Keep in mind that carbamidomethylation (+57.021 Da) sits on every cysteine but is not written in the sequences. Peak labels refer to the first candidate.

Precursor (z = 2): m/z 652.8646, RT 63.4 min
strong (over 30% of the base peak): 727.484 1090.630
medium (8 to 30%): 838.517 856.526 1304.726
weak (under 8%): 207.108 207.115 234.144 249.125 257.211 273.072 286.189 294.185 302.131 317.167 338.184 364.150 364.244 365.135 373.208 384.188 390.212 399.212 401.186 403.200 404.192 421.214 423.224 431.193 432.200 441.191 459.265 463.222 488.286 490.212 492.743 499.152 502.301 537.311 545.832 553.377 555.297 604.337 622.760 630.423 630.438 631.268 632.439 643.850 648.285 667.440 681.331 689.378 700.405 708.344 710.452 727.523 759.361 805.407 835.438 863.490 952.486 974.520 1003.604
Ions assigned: 630.423: y5, 727.484: y6 +P, 364.244: y6²⁺, 856.526: y7 +E, 1003.604: y8 +F, 502.301: y8²⁺, 1090.630: y9 +S, 302.131: b3 +DVS, 286.189: y2-NH3, 710.452: y6-NH3, 838.517: y7-H2O, 537.311: y9-NH3²⁺, 431.193: b4-H2O, 643.850: p-H2O²⁺, 1304.726: p, 364.150: int(SFE), 463.222: int(VSFE)
Best hit: DVSFEPTLIKR
Confidence: very high, 99%
Formula: C59H97N15O18 | Monoisotopic mass: 1303.7136 Da | Mass error: +0.8 ppm | Share of listed intensity explained: 68% | Measured neutral mass: 1303.715 Da

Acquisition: The analysed material came from Schizosaccharomyces pombe 927. The proteins were cleaved with trypsin. The mass spectrometer used for acquisition was timsTOF Pro.